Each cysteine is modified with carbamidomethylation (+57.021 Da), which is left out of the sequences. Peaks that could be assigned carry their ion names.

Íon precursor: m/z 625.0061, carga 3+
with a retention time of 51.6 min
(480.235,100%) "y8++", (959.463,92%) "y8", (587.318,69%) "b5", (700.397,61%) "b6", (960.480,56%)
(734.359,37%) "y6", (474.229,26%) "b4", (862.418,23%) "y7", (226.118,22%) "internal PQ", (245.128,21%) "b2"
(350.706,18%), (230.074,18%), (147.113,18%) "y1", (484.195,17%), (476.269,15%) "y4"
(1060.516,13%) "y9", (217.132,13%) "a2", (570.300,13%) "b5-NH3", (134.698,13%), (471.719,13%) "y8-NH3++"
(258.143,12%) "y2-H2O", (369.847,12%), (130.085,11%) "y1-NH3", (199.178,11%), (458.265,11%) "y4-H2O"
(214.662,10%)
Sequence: PFTQLLLTPQEESIEK
Confidence: 0.99
Modified residues: none
Error: +4.5 ppm
Matched intensity: 79%
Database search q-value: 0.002
Protein: Guanyl-specific ribonuclease pgl-3 (pgl-3, G5EBV6)
Protein's organism: Caenorhabditis elegans

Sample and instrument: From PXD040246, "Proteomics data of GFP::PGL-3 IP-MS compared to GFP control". Organism(s): Caenorhabditis elegans. Protease for the digest: trypsin. The fragmentation method was HCD, and the measurements were made on Orbitrap Exploris 480.